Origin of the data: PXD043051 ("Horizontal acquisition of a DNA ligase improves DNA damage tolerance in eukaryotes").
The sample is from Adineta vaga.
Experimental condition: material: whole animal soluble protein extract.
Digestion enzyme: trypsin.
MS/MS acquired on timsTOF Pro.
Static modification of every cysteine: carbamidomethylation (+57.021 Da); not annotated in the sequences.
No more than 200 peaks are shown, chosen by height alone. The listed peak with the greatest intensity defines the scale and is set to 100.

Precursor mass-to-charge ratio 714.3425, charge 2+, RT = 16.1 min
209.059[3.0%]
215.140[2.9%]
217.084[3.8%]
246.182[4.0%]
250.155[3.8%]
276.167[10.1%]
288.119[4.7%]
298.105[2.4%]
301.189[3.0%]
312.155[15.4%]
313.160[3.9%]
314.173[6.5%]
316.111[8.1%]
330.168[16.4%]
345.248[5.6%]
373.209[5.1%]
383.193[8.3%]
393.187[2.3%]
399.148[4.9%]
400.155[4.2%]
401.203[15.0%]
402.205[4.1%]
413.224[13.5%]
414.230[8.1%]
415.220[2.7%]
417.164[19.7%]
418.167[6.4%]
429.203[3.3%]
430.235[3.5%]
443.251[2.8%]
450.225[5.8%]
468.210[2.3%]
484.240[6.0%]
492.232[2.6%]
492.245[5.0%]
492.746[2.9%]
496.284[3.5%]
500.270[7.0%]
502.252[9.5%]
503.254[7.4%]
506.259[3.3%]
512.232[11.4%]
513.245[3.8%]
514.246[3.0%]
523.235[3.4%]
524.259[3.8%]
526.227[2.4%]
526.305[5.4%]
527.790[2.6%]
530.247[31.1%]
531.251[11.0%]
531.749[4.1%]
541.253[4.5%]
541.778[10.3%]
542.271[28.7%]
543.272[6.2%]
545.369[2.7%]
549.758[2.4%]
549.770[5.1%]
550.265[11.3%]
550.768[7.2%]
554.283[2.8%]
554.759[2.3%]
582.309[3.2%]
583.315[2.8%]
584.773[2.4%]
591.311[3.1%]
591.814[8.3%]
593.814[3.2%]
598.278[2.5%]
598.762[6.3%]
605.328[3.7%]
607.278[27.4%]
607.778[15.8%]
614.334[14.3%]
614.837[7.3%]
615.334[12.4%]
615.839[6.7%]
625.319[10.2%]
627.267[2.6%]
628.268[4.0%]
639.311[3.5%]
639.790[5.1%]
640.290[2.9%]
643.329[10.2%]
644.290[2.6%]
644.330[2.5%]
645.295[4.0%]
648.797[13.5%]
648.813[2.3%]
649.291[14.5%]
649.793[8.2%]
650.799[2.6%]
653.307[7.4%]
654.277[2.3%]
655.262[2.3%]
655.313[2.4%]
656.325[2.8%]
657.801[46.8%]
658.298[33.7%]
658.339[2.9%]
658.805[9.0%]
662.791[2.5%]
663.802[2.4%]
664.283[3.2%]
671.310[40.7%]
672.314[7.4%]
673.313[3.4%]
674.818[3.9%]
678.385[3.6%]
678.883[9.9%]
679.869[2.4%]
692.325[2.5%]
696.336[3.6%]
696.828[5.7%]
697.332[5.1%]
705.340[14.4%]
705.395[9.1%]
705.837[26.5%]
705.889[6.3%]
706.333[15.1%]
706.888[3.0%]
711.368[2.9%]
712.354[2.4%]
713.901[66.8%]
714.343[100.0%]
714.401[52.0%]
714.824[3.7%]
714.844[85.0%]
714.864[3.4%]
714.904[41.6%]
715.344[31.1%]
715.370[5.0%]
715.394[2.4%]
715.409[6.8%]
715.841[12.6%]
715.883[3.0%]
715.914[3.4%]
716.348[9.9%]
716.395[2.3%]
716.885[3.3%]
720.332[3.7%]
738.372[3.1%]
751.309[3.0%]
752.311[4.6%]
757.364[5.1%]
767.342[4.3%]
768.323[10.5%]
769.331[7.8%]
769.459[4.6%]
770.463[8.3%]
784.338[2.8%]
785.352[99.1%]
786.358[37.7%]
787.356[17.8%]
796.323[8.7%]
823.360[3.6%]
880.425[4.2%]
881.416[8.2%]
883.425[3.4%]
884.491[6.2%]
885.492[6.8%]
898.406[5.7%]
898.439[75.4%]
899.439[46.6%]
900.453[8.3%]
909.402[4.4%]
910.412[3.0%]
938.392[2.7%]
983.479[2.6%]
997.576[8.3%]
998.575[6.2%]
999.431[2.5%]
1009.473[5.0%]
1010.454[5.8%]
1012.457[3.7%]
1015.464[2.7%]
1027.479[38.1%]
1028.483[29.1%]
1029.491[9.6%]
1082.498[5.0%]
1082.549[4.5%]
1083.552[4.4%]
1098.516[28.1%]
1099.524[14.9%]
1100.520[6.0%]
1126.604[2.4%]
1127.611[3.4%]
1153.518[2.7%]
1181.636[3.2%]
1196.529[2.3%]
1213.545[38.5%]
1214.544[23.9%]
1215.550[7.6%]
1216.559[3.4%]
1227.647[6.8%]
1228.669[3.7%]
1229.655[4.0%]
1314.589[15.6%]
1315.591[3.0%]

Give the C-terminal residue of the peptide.
Arginine, R.

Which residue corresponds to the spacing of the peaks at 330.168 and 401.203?
Observed 71.035, residue mass 71.037, matched to alanine (A).

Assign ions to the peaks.
y2 +TR = 276.167, y3 +H = 413.224, y4 +E = 542.271, y5 +E = 671.310, y6 +N = 785.352, y6++ = 393.187, y7 +L = 898.439, y8 +E = 1027.479, y9 +A = 1098.516, y9++ = 549.770, y10 +D = 1213.545, y10++ = 607.278, y11 +T = 1314.589, y11++ = 657.801, b2 +LT = 215.140, b3 +D = 330.168, b4 +A = 401.203, b5 +E = 530.247, b6 +L = 643.329, b7 +N = 757.364, b9 +EE = 1015.464, y4-H2O = 524.259, y5-H2O = 653.307, y5-NH3 = 654.277, y6-H2O = 767.342, y6-NH3 = 768.323, y7-H2O = 880.425, y7-NH3 = 881.416, y8-H2O = 1009.473, y8-NH3 = 1010.454, y9-NH3++ = 541.253, y10-NH3 = 1196.529, y10-H2O++ = 598.278, y10-NH3++ = 598.762, y11-H2O++ = 648.797, y11-NH3++ = 649.291, b3-H2O = 312.155, b4-H2O = 383.193, b5-H2O = 512.232, b6-H2O = 625.319, a4 = 373.209, a5 = 502.252, a6 = 615.334, p-H2O++ = 705.340, p-NH3++ = 705.837, p++ = 714.343, TDA internal = 288.119, DAE-H2O internal = 298.105, AEL internal = 314.173, DAE internal = 316.111, TDAE internal = 417.164, b3-H2O M+1 = 313.160, b4 M+1 = 402.205, y3 M+1 = 414.230, TDAE internal M+1 = 418.167, b5 M+1 = 531.251, y4 M+1 = 543.272, y10++ M+1 = 607.778, b6 M+1 = 644.330, y11-NH3++ M+1 = 649.793, y11++ M+1 = 658.298, y11++ M+2 = 658.805, y5 M+1 = 672.314, y5 M+2 = 673.313, p-NH3++ M+1 = 706.333, p++ M+1 = 714.844, p++ M+2 = 715.344, y6-NH3 M+1 = 769.331, y6 M+1 = 786.358, y6 M+2 = 787.356, y7 M+1 = 899.439, y8 M+1 = 1028.483, y8 M+2 = 1029.491, y9 M+1 = 1099.524, y9 M+2 = 1100.520, y10 M+1 = 1214.544, y10 M+2 = 1215.550, y10 M+3 = 1216.559, y11 M+1 = 1315.591

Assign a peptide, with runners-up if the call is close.
LTDAELNEEHTR (very high)